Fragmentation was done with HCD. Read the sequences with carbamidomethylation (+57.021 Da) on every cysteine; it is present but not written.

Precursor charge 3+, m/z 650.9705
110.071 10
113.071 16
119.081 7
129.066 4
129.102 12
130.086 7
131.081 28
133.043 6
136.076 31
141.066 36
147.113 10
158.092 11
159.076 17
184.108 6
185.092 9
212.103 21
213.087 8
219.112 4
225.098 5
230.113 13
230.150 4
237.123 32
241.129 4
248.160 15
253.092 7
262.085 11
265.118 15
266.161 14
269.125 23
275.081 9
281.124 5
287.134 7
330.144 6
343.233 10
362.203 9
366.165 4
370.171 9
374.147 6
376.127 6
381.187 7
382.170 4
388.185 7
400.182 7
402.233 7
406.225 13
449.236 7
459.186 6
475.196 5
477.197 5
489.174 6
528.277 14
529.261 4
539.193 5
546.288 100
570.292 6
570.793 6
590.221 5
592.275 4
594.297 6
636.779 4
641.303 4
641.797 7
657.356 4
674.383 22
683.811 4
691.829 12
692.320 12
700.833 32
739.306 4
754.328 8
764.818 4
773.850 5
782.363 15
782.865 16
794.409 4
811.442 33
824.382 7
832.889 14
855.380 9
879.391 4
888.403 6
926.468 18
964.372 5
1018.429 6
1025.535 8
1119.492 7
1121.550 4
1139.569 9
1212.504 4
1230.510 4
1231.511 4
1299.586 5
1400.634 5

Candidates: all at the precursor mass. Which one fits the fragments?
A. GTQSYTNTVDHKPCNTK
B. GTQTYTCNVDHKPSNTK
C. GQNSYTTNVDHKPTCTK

GTQTYTCNVDHKPSNTK, labeled B. For the b and y ions, the match counts are 6 for A, 18 for B and 3 for C.

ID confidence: confident
Peak identities: y5 546.288; b2-18 141.066; y7 811.442; int(TY-28) 237.123; y12(2+) 700.833; imm Y 136.076; a2 131.081; b3-18 269.125; y6 674.383; int(TQ-18) 212.103; y8 926.468; b2 159.076; y13(2+)+i 782.865; y13(2+) 782.363; int(TY) 265.118; y2 248.160; int(HK) 266.161; y5-18 528.277; y14(2+) 832.889; y7(2+) 406.225; int(TQ) 230.113; y12-17(2+) 692.320; y12-18(2+) 691.829; y1-18 129.102; int(TC) 262.085; imm H 110.071; y1 147.113; y3 362.203; b4-18 370.171; int(PS) 185.092; y10 1139.569; int(CN) 275.081; y9 1025.535; y4 449.236; b4 388.185; int(PSNT) 400.182; y14-17(2+) 824.382; int(DH) 253.092; y11-17(2+) 641.797; b3 287.134; y1-17 130.086; int(DHK) 381.187; y15-17(2+) 888.403; y10(2+)+i 570.793; imm C(cam) 133.043; int(CNVD) 489.174; y10(2+) 570.292; int(TCN) 376.127; int(CNV) 374.147; int(TCNV) 475.196; y13-17(2+) 773.850; int(YTCN) 539.193; int(DH-28) 225.098; y7-17 794.409; y2-18 230.150; y5-17 529.261; y11-18(2+) 641.303; int(TYT) 366.165; y6-17 657.356